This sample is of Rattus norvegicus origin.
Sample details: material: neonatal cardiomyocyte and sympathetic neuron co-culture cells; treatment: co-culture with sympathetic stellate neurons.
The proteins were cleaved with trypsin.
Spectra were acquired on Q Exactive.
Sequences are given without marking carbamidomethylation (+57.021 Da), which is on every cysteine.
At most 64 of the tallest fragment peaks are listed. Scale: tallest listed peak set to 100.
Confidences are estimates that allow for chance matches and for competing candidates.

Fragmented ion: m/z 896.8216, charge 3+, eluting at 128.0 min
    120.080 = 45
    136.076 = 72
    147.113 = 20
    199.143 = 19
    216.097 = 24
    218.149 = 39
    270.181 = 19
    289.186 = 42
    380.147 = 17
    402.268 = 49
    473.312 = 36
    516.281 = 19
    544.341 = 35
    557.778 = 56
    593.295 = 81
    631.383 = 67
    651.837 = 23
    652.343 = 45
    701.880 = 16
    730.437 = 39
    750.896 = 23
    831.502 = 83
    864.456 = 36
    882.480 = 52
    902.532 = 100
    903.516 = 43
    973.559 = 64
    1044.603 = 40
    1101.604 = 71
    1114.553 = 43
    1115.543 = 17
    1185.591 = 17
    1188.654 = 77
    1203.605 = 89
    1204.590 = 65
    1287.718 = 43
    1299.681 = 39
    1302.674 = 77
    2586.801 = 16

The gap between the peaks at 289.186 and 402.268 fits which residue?
The spacing of 113.082 matches leucine or isoleucine (L/I), whose residue mass is 113.084.

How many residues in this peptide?
It contains 29 residues.

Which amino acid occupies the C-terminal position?
That is lysine (K).

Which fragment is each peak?
147.113: y1
218.149: y2
289.186: y3
402.268: y4
473.312: y5
544.341: y6
631.383: y7
730.437: y8
831.502: y9
902.532: y10
973.559: y11
1044.603: y12
1188.654: y14
1287.718: y15
516.281: b5
882.480: b9
1203.605: b12
1302.674: b13
864.456: b9-H2O
1114.553: b11-H2O
1185.591: b12-H2O
199.143: internal-VV
216.097: internal-SGA
270.181: internal-AVV
120.080: immonium F
136.076: immonium Y

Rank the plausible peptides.
#1 LPAFSPPATYSAVVVSGAAATVSAALAAK, 99%

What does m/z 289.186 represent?
m/z 289.186 represents y3, namely the last 3 residues (AAK), charge 1+.

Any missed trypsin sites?
No missed cleavages.